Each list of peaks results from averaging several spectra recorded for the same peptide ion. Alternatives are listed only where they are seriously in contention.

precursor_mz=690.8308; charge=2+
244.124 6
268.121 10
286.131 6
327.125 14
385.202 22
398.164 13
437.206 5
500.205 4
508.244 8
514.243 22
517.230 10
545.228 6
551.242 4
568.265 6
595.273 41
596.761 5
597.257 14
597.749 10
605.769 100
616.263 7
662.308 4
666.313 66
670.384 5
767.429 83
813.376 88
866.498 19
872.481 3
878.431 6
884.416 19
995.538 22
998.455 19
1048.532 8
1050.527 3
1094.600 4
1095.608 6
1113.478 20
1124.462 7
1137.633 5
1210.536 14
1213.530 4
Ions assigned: int(PDN) (327.125); int(PDNA) (398.164); y3 (437.206); y4 (508.244); int(PDNAF) (545.228); b6-NH3 (551.242); b6 (568.265); y5 (595.273); y11-H2O 2+ (596.761); y11-NH3 2+ (597.257); y11-NH3 2+ M+1 (597.749); y11 2+ (605.769); int(PDNAFA) (616.263); y12 2+ (662.308); y6 (666.313); y7 (813.376); y8 (884.416); y9 (998.455); y10 (1113.478); y11 (1210.536)
Likeliest peptide: GLPDNAFASAFDR
Est. probability: 0.99
Mods: none
Calculated monoisotopic mass: 1379.6470 Da
Intensity explained: 65%
Residues the ladder does not order: F11-R13

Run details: Source species: Zea mays. Ions fragmented via CID.